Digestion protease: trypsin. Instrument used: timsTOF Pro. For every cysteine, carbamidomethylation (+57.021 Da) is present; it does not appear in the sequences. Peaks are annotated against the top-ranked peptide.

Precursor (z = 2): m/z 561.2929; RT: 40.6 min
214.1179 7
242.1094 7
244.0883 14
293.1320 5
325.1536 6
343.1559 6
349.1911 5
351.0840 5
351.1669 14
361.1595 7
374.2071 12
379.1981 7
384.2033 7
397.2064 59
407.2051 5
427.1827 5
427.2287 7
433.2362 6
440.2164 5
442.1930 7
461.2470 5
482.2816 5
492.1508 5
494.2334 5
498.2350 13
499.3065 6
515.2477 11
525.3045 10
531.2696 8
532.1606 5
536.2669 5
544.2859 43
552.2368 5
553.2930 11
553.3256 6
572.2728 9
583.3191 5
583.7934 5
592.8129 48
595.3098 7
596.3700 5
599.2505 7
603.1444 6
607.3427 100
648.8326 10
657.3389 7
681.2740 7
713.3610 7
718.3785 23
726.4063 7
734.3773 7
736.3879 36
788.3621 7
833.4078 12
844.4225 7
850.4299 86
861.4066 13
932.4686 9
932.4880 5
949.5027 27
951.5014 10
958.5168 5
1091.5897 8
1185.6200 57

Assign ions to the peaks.
214.1179 = internal VN; 374.2071 = internal PIY; 379.1981 = y3-H2O; 397.2064 = y3; 440.2164 = internal VNEP; 515.2477 = b5; 607.3427 = y5; 718.3785 = y6-H2O; 736.3879 = y6; 833.4078 = y7-NH3; 850.4299 = y7; 932.4686 = y8-NH3; 949.5027 = y8

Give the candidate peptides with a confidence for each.
ATVNEPIYSK
Match probability: 99%
Could also be: none found

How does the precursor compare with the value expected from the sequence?
Expected m/z 561.2955; deviation -4.6 ppm.

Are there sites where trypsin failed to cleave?
No, none.

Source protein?
Alpha-1,2-mannosyltransferase alg9 (alg9, Q9P7Q9), residues 508 to 517.